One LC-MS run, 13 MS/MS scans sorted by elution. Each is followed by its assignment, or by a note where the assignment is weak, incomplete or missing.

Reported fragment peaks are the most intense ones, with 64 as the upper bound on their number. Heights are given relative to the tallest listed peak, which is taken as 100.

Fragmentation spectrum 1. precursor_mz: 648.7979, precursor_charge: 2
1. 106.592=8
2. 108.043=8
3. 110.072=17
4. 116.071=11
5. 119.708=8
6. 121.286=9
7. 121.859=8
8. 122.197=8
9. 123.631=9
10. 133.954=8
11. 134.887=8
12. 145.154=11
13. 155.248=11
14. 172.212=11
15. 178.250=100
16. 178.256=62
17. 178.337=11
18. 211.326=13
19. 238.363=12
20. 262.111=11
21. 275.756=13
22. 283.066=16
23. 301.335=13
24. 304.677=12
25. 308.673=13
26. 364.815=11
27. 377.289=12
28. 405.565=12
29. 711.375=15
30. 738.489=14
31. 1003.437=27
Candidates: no peptide assigned
Observed mass: 1295.581 Da

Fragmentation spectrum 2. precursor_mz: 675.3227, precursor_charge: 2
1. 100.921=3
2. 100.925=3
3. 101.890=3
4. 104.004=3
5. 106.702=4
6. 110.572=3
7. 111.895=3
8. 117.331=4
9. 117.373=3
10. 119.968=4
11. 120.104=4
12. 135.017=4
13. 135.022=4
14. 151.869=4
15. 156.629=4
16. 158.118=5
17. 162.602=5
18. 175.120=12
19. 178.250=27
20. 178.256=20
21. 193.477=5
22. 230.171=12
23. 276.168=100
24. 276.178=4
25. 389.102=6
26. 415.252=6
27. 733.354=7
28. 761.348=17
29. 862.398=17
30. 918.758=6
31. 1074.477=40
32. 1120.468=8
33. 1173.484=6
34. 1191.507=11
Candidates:
#1 [+229.1629]-GQC[+57.0215]GETPDTR (fair)
Observed mass: 1348.631 Da
Annotation:
276.168: y2
1074.477: b8
761.348: b5
862.398: b6
175.120: y1
230.171: intact tag
733.354: a5
415.252: b2

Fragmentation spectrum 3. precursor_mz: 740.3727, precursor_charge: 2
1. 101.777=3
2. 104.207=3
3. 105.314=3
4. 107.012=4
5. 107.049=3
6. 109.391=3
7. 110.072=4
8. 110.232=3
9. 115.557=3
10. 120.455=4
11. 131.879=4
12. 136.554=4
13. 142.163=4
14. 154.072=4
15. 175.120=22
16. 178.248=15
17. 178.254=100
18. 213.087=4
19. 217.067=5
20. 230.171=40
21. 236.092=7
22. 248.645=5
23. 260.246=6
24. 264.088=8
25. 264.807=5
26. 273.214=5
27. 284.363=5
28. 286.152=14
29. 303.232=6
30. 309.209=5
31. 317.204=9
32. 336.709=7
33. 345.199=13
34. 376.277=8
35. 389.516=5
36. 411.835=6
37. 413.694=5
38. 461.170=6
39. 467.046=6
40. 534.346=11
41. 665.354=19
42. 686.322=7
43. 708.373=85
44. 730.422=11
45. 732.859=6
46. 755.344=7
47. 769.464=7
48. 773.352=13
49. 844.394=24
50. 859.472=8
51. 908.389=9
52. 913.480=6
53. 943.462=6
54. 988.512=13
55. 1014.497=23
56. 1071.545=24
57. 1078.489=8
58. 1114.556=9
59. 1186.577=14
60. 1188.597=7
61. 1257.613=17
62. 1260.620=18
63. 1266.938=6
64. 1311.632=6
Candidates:
#1 [+229.1629]-DM[+15.9949]EESAVAVQR (good)
Elemental formula: C57[13C]4H103N16[15N]O23S
Error: +4.8 ppm
Protein match: Uncharacterized protein (Dhaf_2200, B8FSM3)
Organism: Desulfitobacterium hafniense
Observed mass: 1478.731 Da
Annotation:
708.373: p-CH4SO^2
230.171: intact tag
1071.545: y10-CH4SO
844.394: b6-CH4SO
1014.497: b8-CH4SO
175.120: y1
286.152: y2-NH3
773.352: b5-CH4SO
988.512: y9
345.199: b1
730.422: y7
317.204: a1
908.389: b6
1078.489: b8
859.472: y8
686.322: b4-CH4SO
943.462: b7-CH4SO

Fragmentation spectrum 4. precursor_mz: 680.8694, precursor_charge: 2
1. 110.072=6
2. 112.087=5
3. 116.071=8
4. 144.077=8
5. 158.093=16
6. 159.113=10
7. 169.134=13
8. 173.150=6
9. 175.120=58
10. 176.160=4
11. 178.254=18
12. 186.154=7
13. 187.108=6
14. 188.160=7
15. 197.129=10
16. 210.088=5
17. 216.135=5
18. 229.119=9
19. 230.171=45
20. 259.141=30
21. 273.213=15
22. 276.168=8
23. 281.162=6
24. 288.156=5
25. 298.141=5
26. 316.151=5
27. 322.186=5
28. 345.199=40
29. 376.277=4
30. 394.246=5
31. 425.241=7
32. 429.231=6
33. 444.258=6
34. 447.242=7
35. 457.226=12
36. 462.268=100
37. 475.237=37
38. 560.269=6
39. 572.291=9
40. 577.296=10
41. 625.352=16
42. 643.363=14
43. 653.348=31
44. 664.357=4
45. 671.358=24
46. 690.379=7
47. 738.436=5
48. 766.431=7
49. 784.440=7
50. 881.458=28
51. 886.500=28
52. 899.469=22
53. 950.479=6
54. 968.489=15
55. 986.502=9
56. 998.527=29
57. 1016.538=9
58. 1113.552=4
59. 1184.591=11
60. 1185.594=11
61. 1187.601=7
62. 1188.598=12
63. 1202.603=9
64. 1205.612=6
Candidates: unassigned
Observed mass: 1359.724 Da

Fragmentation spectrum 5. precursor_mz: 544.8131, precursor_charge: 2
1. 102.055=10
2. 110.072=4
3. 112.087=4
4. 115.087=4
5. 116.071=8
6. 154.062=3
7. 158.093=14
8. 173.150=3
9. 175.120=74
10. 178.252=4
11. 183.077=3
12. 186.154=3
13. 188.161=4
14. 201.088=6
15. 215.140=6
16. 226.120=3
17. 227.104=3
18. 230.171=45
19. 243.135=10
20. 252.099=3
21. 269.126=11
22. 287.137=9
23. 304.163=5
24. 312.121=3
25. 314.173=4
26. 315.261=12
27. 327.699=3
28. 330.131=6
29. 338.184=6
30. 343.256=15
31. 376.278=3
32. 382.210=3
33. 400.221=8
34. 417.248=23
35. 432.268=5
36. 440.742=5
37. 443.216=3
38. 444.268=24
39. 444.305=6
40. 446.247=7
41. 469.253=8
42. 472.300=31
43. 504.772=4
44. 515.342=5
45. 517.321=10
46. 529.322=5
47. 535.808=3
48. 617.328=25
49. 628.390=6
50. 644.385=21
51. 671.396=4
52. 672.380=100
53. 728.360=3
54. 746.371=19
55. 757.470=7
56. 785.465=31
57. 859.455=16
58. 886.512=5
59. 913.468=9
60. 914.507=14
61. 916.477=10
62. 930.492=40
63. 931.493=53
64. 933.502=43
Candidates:
#1 [+229.1629]-LEAELER (fair)
Observed mass: 1087.612 Da
Annotation:
672.380: b4
175.120: y1
230.171: intact tag
472.300: b2
785.465: b5
617.328: y5
417.248: y3
644.385: a4
746.371: y6
343.256: b1
158.093: y1-NH3
914.507: b6
315.261: a1
243.135: internal EL
102.055: immonium E
287.137: y2-NH3
400.221: y3-NH3
757.470: a5
215.140: internal EL-CO
330.131: internal EAE
201.088: internal EA
444.305: a2
515.342: a3
886.512: a6
304.163: y2
112.087: immonium R-NH3
314.173: internal AEL
443.216: internal EAEL
728.360: y6-H2O
183.077: internal EA-H2O
312.121: internal EAE-H2O
535.808: p-H2O^2

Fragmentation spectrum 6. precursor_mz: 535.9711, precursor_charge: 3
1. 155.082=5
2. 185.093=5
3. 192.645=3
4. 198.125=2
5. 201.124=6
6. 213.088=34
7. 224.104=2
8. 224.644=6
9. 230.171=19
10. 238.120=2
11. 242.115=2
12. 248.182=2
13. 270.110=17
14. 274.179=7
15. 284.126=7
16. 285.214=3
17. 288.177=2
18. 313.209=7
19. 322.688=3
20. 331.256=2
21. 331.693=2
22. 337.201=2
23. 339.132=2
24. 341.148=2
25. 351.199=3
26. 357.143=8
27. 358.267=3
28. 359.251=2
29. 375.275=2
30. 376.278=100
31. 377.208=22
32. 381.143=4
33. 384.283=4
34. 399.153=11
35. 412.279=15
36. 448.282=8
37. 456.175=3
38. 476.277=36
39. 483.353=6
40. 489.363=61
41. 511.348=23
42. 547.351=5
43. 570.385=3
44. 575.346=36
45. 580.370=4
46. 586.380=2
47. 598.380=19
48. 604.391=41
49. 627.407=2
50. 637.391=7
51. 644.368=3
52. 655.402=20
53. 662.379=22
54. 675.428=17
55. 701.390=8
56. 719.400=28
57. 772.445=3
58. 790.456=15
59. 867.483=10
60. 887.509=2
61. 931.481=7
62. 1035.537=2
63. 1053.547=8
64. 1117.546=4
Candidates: no peptide assigned
Observed mass: 1604.891 Da

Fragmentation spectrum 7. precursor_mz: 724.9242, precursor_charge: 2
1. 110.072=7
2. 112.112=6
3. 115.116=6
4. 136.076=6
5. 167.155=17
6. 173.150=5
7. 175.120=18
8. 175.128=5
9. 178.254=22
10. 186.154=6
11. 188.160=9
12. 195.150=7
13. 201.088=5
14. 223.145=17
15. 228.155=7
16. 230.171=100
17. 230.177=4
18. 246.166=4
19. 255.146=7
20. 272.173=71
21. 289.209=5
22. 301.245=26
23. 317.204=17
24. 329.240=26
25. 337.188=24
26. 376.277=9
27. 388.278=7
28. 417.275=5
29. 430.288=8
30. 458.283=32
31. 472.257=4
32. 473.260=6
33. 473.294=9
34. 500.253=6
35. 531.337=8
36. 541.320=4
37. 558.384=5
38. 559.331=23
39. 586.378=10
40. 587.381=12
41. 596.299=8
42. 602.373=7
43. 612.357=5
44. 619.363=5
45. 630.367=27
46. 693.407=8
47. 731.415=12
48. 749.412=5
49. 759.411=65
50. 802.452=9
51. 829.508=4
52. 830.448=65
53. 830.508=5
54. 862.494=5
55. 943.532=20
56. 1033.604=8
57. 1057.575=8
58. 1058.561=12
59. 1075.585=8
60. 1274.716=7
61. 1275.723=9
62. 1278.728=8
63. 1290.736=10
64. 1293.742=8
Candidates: unassigned
Observed mass: 1447.834 Da

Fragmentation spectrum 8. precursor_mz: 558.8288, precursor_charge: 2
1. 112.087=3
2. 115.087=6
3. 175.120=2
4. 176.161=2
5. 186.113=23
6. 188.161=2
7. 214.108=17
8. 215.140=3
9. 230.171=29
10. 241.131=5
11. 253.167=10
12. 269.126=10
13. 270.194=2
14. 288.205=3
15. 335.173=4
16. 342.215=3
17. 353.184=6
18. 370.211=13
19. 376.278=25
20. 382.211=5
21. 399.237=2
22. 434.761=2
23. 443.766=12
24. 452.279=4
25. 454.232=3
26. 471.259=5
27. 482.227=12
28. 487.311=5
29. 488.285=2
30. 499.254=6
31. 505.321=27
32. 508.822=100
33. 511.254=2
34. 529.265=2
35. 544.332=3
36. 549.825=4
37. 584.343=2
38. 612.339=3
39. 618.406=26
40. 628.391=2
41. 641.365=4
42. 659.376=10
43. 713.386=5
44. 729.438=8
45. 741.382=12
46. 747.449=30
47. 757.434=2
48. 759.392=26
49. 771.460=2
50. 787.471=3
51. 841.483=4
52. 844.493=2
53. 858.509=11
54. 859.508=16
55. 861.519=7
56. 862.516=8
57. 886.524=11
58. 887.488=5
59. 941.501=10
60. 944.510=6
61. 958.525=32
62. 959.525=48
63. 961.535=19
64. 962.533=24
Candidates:
#1 [+42.0106]-QLQSIEK[+229.1629] (speculative)
Observed mass: 1115.643 Da
Annotation:
230.171: intact tag
505.321: y2
618.406: y3
376.278: y1
741.382: b6
482.227: b4-NH3
499.254: b4
471.259: a4
487.311: y2-H2O
713.386: a6
549.825: p-H2O^2
612.339: b5
584.343: a5

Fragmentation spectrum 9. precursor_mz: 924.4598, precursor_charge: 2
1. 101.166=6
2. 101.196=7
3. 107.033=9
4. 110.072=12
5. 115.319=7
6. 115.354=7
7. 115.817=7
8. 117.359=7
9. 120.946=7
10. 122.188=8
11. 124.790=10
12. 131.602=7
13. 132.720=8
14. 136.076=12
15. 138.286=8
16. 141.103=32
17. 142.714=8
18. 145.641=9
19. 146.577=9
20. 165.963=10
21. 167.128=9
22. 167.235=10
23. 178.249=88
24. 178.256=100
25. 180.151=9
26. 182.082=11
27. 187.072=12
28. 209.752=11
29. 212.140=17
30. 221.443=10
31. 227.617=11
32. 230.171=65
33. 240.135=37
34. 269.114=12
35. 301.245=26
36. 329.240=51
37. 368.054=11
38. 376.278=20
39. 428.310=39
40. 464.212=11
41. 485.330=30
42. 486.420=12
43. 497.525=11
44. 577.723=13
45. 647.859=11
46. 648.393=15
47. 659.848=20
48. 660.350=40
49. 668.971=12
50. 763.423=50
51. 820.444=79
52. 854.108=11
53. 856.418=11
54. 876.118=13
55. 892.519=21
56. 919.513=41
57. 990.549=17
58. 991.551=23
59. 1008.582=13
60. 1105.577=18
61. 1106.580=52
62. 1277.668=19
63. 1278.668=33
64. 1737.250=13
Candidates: no peptide assigned
Observed mass: 1846.905 Da

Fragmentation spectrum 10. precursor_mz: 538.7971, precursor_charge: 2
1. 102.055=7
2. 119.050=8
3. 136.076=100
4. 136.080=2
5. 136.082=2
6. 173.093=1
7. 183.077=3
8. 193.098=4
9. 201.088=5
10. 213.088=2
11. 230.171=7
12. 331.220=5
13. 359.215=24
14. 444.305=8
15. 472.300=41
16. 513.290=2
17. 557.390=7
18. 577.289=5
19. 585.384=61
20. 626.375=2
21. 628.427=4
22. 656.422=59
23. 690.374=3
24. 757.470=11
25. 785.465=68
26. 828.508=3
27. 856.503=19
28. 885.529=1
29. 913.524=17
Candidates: no confident match
Observed mass: 1075.580 Da

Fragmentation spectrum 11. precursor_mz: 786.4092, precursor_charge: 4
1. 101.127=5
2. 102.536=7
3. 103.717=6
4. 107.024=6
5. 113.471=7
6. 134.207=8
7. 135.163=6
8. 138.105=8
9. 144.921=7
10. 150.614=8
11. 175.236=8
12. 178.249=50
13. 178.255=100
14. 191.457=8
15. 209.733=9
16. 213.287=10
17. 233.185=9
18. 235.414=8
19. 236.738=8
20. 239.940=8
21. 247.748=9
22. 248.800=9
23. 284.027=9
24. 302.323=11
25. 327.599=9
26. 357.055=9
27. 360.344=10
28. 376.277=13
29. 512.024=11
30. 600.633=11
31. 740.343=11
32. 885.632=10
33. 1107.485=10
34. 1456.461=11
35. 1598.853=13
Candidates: no reliable match
Observed mass: 3141.608 Da

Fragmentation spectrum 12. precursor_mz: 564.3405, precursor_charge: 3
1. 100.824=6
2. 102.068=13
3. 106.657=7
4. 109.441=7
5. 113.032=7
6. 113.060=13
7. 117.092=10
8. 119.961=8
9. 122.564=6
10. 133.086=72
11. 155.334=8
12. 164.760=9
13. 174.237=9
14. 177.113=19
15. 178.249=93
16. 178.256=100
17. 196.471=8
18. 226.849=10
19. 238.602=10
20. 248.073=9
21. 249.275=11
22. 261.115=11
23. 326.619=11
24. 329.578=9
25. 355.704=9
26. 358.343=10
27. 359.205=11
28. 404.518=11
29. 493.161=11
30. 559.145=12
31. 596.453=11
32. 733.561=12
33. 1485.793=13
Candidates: no reliable match
Observed mass: 1690.000 Da

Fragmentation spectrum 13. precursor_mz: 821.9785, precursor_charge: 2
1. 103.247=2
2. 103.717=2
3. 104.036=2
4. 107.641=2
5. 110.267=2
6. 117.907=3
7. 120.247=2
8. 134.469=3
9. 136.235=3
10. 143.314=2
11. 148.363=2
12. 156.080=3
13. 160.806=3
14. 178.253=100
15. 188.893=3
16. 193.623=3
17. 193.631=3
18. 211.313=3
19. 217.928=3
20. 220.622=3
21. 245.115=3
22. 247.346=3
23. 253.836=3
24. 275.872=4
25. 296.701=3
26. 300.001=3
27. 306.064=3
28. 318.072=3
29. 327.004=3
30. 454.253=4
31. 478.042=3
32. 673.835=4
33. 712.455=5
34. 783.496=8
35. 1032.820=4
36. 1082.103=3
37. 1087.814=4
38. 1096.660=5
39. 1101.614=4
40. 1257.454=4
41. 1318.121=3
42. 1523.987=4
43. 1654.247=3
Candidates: unidentified
Observed mass: 1641.942 Da

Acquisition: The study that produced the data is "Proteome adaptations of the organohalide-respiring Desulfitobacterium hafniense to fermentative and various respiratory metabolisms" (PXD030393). Sample source (organism): Desulfitobacterium hafniense DCB-2. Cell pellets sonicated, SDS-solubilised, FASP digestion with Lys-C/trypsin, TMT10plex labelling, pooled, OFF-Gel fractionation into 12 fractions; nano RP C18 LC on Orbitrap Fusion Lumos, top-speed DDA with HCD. Sample conditions: strain: DCB-2; material: cells; extract: OFF-Gel peptide fraction; fraction: 01. Digested with trypsin. MS instrument: Orbitrap Fusion Lumos | fragmentation: HCD.